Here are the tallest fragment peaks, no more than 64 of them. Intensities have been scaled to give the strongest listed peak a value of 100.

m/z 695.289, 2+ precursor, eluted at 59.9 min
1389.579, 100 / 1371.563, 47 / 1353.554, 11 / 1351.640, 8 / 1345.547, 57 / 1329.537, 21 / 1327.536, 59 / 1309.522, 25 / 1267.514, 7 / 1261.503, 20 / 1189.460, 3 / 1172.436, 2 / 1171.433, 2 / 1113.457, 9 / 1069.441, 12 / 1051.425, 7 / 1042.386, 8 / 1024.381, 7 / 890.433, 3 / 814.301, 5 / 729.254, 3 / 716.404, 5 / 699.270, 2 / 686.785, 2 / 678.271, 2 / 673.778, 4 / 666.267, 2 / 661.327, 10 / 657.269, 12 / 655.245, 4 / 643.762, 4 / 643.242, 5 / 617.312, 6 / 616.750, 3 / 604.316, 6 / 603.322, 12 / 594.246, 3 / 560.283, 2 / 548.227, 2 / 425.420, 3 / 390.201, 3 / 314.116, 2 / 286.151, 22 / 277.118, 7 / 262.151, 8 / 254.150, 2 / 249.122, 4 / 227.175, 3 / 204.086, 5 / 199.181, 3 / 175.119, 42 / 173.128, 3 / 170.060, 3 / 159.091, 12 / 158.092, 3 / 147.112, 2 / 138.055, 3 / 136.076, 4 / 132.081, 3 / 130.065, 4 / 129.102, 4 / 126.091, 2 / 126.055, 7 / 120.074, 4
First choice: FEIWDTAGQER plus a calcium ion in place of two protons (+37.947 Da), site not determined
ID confidence: 0.90
Could also be: nothing close
Precursor neutral mass: 1388.563 Da
Fragment annotation: y1 +R = 175.119, y5 = 560.283, y6 +T = 661.327, y7 +D[Cation:Ca] = 814.301, y9 +IW = 1113.457, b2 +FE = 277.118, b3 +I = 390.201, b5 +WD[Cation:Ca] = 729.254, y1-NH3 = 158.092, y2-H2O = 286.151, y9-H2O^2 = 548.227, a2 = 249.122, p-NH3^2 = 686.785, p = 1389.579, Imm-W = 159.091

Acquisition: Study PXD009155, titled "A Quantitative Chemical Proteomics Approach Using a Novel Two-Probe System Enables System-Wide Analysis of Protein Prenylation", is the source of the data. Species in the dataset: Homo sapiens and Mus musculus. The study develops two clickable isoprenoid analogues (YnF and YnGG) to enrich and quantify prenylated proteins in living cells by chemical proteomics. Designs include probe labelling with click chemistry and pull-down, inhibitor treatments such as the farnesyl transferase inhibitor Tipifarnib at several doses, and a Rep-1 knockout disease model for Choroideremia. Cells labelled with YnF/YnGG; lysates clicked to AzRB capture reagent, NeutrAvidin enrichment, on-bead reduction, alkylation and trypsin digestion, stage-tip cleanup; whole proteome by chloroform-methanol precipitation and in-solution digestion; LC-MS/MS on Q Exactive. Proteolysis was carried out with trypsin. The instrument was Q Exactive.